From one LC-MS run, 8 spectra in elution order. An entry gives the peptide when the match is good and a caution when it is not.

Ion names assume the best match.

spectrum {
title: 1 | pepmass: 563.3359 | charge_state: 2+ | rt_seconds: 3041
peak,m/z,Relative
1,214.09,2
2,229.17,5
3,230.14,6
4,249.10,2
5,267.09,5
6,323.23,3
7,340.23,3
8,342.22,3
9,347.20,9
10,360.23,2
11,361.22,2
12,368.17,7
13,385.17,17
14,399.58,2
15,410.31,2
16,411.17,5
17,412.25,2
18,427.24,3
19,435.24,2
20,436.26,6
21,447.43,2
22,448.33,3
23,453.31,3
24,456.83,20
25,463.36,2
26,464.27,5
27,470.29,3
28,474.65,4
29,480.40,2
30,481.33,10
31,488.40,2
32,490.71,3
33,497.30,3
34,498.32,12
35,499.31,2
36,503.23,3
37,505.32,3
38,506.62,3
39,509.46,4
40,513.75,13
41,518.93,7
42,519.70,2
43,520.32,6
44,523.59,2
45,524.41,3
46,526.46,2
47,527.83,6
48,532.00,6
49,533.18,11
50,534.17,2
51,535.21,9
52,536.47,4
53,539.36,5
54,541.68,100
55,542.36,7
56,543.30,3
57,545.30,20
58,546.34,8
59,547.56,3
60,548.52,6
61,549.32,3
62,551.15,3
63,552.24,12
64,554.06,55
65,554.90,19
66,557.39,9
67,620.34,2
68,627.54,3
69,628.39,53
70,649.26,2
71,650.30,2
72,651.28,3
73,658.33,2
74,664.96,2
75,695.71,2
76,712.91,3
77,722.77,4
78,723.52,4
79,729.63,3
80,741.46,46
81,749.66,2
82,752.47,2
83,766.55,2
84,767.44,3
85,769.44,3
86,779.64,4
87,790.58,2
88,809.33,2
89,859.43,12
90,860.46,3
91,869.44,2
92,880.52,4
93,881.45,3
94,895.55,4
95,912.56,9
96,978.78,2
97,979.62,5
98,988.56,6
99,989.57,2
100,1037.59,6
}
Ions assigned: b2 = 214.09; y3 = 347.20; b3-NH3 = 368.17; b3 = 385.17; y8++ = 456.83; a4 = 470.29; b4-NH3 = 481.33; b4 = 498.32; b4 isotope = 499.31; y9++ = 513.75; y5-H2O = 539.36; b5-NH3 = 552.24; p-H2O++ = 554.06; y5 = 557.39; y6 = 628.39; y7-H2O = 723.52; y7 = 741.46; y8-NH3 = 895.55; y8 = 912.56; b9 = 979.62
Hits: {"VNK(carb)LAPIAEK": "90%"}
Calculated mass: 1124.6554 Da | Residues the ladder does not order: P6-I7, A8-E9

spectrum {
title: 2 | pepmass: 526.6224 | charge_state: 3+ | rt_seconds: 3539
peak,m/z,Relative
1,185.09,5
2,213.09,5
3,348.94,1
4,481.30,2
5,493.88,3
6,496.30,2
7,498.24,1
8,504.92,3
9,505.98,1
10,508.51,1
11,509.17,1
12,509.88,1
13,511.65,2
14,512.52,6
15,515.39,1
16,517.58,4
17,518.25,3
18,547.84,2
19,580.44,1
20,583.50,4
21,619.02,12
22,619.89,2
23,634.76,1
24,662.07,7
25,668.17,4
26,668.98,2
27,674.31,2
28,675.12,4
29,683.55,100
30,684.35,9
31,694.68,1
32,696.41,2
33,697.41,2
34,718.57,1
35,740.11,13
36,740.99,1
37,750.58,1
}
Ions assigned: a2 = 185.09; b2 = 213.09; y13+++ = 493.88; y11++ = 619.02; y12++ = 683.55; y13++ = 740.11
Hits: {"VLEAAVEK(carb)AYKGEK": "20%", "VLEAAVEKAYKGEK(carb)": "10%", "VLEAAVEKAYK(carb)GEK": "10%"}

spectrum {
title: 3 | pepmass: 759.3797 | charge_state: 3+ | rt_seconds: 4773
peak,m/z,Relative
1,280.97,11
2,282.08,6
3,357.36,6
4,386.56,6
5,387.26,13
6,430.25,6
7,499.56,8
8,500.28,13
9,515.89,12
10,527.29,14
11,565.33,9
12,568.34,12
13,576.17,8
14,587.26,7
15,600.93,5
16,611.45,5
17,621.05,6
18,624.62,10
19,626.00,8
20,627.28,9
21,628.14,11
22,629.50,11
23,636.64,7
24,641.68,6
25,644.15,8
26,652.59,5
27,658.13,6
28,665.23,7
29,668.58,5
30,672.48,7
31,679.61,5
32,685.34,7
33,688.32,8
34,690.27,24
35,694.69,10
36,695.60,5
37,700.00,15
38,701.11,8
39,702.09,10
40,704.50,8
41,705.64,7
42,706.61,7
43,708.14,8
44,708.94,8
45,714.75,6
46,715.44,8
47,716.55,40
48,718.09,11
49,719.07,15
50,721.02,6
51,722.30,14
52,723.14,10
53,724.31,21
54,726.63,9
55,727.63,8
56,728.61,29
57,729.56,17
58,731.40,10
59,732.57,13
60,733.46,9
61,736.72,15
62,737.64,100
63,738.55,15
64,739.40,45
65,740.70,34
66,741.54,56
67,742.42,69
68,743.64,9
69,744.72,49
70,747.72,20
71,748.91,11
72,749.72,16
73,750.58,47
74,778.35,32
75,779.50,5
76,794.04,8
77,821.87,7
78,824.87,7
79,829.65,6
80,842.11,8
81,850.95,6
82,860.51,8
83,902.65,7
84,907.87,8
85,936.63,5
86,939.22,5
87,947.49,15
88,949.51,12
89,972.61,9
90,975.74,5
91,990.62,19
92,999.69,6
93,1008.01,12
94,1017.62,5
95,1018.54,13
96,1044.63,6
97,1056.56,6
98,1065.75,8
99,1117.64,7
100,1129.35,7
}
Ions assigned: b10++ or y11-H2O++ = 565.33; y5 = 576.17; y13++ = 688.32; y6 = 690.27; b13-H2O++ = 700.00; b7 = 731.40; b15++ = 794.04; b16++ = 850.95; y8 = 860.51; b8 = 902.65; y9 = 947.49; b18++ = 972.61; b19++ = 1008.01; y10 = 1018.54; b20++ = 1065.75
Hits: {"SAMRTAIK(carb)QVEASVANNEADK": "75%", "(carb)-SAMRTAIKQVEASVANNEADK": "10%"}

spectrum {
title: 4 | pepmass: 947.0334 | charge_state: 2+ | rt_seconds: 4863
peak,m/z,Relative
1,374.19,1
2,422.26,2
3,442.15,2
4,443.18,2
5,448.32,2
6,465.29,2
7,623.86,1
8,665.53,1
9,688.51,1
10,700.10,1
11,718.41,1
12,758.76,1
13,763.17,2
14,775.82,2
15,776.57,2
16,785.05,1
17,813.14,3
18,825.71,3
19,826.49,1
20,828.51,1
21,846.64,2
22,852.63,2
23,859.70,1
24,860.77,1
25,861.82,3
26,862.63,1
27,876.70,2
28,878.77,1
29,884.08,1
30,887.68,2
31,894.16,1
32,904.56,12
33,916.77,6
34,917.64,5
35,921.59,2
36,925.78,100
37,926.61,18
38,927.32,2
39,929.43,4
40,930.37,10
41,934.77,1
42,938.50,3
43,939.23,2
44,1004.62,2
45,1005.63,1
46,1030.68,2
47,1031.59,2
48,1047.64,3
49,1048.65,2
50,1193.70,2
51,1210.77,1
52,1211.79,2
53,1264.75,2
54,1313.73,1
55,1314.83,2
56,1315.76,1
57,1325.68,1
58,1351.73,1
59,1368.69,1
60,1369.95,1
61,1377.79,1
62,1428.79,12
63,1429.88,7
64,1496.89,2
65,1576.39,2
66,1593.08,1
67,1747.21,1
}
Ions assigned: y3-NH3 = 448.32; y6-H2O = 776.57; b9 = 846.64; b10-H2O = 925.78; b10-H2O isotope = 926.61; y8-NH3 = 1030.68; y8 = 1047.64; y8 isotope = 1048.65; y9-NH3 = 1193.70; b14 = 1428.79; b14 isotope = 1429.88
Hits: {"LIVAGASAYPRTIDFK(carb)K": "35%"}

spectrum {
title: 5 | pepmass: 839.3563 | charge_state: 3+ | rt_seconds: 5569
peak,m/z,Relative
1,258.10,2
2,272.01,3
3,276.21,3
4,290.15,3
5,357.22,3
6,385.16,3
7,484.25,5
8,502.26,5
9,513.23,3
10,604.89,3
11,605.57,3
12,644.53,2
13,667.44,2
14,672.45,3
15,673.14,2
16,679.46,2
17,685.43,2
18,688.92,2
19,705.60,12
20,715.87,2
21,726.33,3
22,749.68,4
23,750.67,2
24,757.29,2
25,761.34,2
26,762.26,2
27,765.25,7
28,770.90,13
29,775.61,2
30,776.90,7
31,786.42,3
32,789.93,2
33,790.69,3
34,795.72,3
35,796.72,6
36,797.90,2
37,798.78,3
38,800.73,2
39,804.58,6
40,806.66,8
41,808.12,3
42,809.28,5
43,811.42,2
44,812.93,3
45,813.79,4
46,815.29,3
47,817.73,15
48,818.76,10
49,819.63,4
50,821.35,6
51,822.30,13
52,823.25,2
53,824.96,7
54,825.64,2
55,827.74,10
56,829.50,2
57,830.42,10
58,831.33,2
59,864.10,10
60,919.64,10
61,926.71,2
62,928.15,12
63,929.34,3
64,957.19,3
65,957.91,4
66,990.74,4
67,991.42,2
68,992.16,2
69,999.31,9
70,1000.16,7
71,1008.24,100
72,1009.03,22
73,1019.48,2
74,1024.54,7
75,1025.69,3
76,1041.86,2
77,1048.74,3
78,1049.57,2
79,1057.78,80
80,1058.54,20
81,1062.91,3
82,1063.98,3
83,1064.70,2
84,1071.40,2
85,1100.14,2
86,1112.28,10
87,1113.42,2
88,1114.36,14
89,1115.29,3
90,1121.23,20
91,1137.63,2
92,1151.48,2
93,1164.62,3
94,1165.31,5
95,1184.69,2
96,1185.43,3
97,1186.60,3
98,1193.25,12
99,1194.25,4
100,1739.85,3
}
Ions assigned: y2-H2O = 258.10; b3-H2O = 272.01; y2 = 276.21; b3 = 290.15; b4-H2O = 385.16; b5-H2O = 484.25; y16+++ = 705.60; y11++ = 726.33; y18-H2O+++ = 770.90; y6 = 830.42; y6 isotope = 831.33; y13++ = 864.10; y14++ = 928.15; y15++ = 1008.24; y7 = 1024.54; y7 isotope = 1025.69; y16++ = 1057.78; y17++ = 1114.36; b18++ = 1121.23; y8 = 1137.63; y18++ = 1164.62; b19++ = 1185.43; y19++ = 1193.25
Hits: {"MGTIVC(cam)QDC(cam)NEAIH(cam)YFEDEK": "70%"}

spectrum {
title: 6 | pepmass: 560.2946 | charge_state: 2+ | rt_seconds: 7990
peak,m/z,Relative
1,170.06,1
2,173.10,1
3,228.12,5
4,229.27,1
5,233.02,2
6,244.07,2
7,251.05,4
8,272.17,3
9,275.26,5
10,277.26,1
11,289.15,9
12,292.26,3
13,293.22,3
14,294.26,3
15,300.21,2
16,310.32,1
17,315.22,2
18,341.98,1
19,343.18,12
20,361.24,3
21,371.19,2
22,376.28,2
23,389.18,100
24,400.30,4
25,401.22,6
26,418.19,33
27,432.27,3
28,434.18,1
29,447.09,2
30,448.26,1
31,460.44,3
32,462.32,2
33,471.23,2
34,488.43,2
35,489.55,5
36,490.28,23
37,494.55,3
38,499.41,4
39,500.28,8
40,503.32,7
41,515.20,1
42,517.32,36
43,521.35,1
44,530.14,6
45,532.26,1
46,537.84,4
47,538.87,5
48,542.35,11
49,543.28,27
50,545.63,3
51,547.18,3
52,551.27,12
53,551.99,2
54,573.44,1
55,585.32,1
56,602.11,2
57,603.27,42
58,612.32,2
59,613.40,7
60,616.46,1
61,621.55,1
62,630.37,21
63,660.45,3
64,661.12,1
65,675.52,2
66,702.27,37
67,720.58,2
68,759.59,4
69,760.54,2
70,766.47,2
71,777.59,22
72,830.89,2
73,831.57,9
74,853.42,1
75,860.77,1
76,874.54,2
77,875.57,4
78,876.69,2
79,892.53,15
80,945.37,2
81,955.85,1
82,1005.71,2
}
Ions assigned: b2 = 228.12; y2-NH3 = 272.17; y2 = 289.15; b3 = 343.18; y6++ = 389.18; y3-H2O = 400.30; y3-NH3 = 401.22; y3 = 418.19; b4 = 490.28; y4-NH3 = 500.28; y8++ = 503.32; y4 = 517.32; p-H2O++ = 551.27; b5 = 603.27; y5-H2O = 612.32; y5-NH3 = 613.40; y5 = 630.37; b6 = 702.27; y6 = 777.59; b7 = 831.57; y7 = 892.53; b8 = 945.37
Hits: {"(carb)-AIDFLVENR": "90%"}
Calculated mass: 1118.5720 Da | Residues the ladder does not order: none

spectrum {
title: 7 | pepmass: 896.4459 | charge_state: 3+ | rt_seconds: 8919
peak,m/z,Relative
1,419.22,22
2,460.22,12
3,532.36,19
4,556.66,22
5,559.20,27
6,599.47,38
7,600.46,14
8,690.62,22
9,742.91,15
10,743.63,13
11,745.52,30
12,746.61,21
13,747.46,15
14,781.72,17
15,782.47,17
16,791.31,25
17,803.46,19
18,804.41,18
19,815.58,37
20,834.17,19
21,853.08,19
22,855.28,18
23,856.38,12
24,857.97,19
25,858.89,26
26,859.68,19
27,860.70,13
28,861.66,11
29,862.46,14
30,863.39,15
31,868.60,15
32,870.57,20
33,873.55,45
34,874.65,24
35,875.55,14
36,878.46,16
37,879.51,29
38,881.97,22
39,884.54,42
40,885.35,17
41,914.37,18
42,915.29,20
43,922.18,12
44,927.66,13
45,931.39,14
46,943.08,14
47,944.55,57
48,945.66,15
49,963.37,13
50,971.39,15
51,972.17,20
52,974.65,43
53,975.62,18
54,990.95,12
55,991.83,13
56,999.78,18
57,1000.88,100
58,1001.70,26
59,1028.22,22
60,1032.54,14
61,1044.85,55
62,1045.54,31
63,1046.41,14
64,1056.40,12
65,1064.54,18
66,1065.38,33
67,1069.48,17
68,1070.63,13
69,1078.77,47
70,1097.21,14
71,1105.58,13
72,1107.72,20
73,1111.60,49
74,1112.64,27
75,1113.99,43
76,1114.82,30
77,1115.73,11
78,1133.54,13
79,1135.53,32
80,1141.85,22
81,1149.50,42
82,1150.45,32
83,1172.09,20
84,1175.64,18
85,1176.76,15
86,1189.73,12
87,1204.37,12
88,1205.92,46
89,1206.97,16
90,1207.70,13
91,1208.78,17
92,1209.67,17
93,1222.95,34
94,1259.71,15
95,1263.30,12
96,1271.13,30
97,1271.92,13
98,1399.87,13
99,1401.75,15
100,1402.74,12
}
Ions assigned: y4 = 419.22; y5 = 532.36; y7 = 745.52; b8 = 803.46; y8 = 873.55; y8 isotope = 874.65; b9 = 931.39; y16++ = 943.08; y9 = 944.55; y9 isotope = 945.66; b17++ = 972.17; y17++ = 999.78; b19++ = 1078.77; y10 = 1107.72; y19++ = 1113.99; b20++ = 1135.53; y11 = 1208.78; b23++ = 1271.13
Hits: {"AVSFGEVLQDDFK(carb)TYAQNVISNAK": "80%"}

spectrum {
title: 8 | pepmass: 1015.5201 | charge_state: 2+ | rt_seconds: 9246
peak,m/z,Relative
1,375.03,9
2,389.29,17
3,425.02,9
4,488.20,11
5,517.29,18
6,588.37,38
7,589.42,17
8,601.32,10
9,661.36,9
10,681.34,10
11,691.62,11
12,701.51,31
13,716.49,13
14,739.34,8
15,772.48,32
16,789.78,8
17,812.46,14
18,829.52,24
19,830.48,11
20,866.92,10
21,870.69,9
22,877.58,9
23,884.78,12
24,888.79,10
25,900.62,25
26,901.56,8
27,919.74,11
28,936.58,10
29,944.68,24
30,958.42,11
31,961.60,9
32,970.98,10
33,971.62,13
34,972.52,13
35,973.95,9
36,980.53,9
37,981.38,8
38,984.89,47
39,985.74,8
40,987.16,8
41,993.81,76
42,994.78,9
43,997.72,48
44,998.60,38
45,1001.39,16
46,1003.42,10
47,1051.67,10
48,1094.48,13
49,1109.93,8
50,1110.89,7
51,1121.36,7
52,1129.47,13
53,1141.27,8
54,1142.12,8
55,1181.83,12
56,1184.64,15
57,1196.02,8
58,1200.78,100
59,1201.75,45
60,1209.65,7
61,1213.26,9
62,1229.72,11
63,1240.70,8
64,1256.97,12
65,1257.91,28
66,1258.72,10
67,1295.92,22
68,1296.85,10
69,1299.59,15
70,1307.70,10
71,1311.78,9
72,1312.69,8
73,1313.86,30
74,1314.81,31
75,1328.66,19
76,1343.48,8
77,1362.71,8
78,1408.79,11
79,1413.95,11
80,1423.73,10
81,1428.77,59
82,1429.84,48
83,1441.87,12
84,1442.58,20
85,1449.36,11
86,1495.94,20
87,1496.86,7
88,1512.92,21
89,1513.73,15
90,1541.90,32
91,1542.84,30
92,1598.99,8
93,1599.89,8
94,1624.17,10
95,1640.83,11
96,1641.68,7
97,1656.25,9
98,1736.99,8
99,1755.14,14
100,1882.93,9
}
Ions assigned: b3 = 375.03; y3 = 389.29; b4 = 488.20; y4 = 517.29; y5 = 588.37; y5 isotope = 589.42; b5 = 601.32; y6 = 701.51; b6 = 716.49; y7 = 772.48; b7-NH3 = 812.46; b7 = 829.52; b7 isotope = 830.48; y8 = 900.62; y8 isotope = 901.56; b9 = 1129.47; y10 = 1200.78; y10 isotope = 1201.75; b10-NH3 = 1240.70; b11-NH3 = 1311.78; b11-NH3 isotope = 1312.69; y11 = 1313.86; y11 isotope = 1314.81; b11 = 1328.66; b12-H2O = 1423.73; y12 = 1428.77; y12 isotope = 1429.84; b12 = 1441.87; b13-NH3 = 1495.94; b13-NH3 isotope = 1496.86; b13 = 1512.92; b13 isotope = 1513.73; y13 = 1541.90; y13 isotope = 1542.84; b14 = 1640.83; b14 isotope = 1641.68; b15-NH3 = 1736.99; b16 = 1882.93
Hits: {"MENILDLWNQALAQIEK picked at isotope +1": "85%"}
Calculated mass: 2028.0350 Da | Residues the ladder does not order: M1-N3, W8-N9, I15-E16

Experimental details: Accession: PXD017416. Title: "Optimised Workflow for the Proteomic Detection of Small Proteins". Sample species: Bacillus subtilis subsp. subtilis str. 168. The sample: strain: 168 trp+; material: cells; extract: Lys-C digest; method: LTQ Orbitrap Elite, CID. Fragmented using CID. Expect fragment mass errors of up to 0.5 m/z.